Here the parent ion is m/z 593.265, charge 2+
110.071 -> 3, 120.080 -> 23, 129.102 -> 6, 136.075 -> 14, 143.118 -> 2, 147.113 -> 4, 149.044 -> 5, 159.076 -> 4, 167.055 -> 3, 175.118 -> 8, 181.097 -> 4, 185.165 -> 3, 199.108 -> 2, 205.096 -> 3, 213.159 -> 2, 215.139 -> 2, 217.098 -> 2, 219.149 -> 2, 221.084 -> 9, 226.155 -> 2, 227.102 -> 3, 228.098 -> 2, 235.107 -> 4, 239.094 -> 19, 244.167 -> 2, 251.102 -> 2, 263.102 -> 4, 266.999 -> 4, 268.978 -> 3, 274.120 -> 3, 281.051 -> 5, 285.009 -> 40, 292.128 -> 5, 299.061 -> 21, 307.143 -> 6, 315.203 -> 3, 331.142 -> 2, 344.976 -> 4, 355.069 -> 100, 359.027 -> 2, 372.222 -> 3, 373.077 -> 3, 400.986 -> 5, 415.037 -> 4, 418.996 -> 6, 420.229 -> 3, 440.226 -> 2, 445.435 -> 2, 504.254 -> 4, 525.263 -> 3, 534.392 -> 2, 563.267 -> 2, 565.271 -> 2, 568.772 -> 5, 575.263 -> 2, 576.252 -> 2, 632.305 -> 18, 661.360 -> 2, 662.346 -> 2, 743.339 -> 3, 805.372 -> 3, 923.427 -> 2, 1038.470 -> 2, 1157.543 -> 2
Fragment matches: 147.113 y(1); 307.143 y(2); 420.229 y(3); 632.305 y(5); 923.427 y(7); 263.102 b(2); 129.102 y(1)-H2O; 743.339 y(6)-NH3; 235.107 a(2); 120.080 imm F; 136.075 imm Y
Plausible peptides: {"FDYQPDIC(+57.02)K": "very high"}
Explained intensity: 21%
Order not shown by the fragments: F1-D2, Y3-Q4, P5-D6

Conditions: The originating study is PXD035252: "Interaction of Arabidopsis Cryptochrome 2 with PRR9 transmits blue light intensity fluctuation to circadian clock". Sample species: Arabidopsis thaliana. Experimental condition: genotype: PRR9:PRR9-GFP transgenic; material: seedlings; treatment: blue light 40 µmol m-2 s-1; time: 5 h blue light from ZT0 (ZT5); medium: MS medium with 3% sucrose; extract: GFP-Trap immunoprecipitation of PRR9-GFP, on-bead trypsin digest. The digestion used trypsin. Peptides were fragmented with HCD and the spectra were recorded on Orbitrap Fusion Lumos.